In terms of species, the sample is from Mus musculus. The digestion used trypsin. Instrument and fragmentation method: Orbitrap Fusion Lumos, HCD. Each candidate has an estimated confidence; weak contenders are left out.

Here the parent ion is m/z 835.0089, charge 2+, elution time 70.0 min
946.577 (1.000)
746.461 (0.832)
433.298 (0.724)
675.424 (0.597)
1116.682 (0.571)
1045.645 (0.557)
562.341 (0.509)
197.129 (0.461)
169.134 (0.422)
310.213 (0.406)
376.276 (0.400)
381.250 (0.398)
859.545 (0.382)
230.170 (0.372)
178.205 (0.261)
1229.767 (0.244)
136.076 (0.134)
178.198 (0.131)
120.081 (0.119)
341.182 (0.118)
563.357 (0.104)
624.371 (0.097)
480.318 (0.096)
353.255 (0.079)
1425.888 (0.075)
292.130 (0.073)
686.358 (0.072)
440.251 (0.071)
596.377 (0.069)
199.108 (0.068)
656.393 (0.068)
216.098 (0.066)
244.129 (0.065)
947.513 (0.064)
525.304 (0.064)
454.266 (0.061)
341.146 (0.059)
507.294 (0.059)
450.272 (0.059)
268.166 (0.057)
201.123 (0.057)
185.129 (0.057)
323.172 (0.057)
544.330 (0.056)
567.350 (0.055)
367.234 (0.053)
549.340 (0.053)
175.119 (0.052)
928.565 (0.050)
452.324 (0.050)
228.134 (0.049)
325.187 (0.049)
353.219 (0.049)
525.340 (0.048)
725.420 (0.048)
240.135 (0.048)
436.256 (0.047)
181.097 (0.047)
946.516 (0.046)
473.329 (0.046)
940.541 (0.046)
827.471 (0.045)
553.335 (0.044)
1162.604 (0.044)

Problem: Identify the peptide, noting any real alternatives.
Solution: SGVPVLAVSLALEGK[TMT6plex] 0.99

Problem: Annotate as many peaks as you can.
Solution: 169.134 is int. VP-CO; 185.129 is int. LA; 197.129 is int. VP; 201.123 is int. SL; 230.170 is intact tag; 244.129 is b3; 310.213 is int. PVL; 323.172 is b4-H2O; 341.182 is b4; 353.219 is int. GVPV; 376.276 is y1; 381.250 is int. PVLA; 433.298 is y2; 440.251 is b5; 480.318 is int. PVLAV; 525.340 is a6; 544.330 is y3-H2O; 553.335 is b6; 562.341 is y3; 567.350 is int. PVLAVS; 596.377 is a7; 624.371 is b7; 675.424 is y4; 746.461 is y5; 859.545 is y6; 928.565 is y7-H2O; 946.577 is y7; 1045.645 is y8; 1116.682 is y9; 1229.767 is y10; 1425.888 is y12

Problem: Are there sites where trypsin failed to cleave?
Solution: No, none.

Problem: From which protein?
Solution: Programmed cell death protein 4 (Pdcd4, Q61823), residues 198 to 212.

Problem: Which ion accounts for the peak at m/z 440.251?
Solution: The ion at m/z 440.251 is b5, corresponding to the first 5 residues (SGVPV), charge 1+.